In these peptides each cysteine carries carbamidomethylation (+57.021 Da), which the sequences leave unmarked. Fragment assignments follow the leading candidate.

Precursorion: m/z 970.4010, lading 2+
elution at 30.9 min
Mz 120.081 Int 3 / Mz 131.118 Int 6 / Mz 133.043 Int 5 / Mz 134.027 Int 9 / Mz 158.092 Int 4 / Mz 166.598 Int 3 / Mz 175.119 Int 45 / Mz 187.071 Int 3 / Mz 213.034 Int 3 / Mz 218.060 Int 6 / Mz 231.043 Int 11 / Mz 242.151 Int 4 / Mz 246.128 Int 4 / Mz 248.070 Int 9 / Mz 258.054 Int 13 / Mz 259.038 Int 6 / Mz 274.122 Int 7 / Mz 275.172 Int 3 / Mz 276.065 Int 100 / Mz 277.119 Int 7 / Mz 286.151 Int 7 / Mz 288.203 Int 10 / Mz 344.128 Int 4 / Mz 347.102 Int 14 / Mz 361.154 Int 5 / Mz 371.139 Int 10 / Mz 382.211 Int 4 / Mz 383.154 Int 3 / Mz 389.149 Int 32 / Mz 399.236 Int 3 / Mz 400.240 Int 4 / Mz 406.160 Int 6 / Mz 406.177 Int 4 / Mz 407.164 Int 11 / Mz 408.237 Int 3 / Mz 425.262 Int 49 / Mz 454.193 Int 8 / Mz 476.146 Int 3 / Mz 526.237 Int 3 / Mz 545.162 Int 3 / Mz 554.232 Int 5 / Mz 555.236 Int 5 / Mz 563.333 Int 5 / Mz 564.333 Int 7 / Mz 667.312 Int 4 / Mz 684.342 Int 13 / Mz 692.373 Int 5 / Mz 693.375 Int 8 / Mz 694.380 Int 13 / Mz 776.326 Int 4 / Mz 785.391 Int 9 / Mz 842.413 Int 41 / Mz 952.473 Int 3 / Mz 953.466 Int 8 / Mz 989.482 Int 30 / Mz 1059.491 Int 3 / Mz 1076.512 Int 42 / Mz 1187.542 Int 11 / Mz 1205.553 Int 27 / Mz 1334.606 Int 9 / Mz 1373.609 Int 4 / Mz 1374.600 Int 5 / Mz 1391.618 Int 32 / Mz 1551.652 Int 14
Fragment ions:
175.119  y1
288.203  y2
425.262  y3
684.342  y6
785.391  y7
842.413  y8
989.482  y9
1076.512  y10
1205.553  y11
1334.606  y12
1391.618  y13
1551.652  y14
776.326  y14^2
276.065  b2
389.149  b3
158.092  y1-NH3
408.237  y3-NH3
667.312  y6-NH3
1059.491  y10-NH3
1187.542  y11-H2O
1373.609  y13-H2O
1374.600  y13-NH3
258.054  b2-H2O
259.038  b2-NH3
371.139  b3-H2O
133.043  a1
248.070  a2
361.154  a3
187.071  int GE
218.060  int CG
246.128  int LC-CO
274.122  int LC
347.102  int CGE
476.146  int CGEE
120.081  imm F
Ranked matches:
1) CN[+0.9840]LCGEESFGTGSDHLR (confidence 0.99)
Calculated monoisotopic mass: 1938.7836 Da
Intensity explained: 78%
Protein: Phosphoglucomutase-like protein 5 (PGM5, Q15124)
Organism: Homo sapiens
Residues whose order the peaks leave open: C1-N2, G12-D14

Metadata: Source species: Homo sapiens. The digest was prepared with trypsin. MS2 fragmentation method: HCD.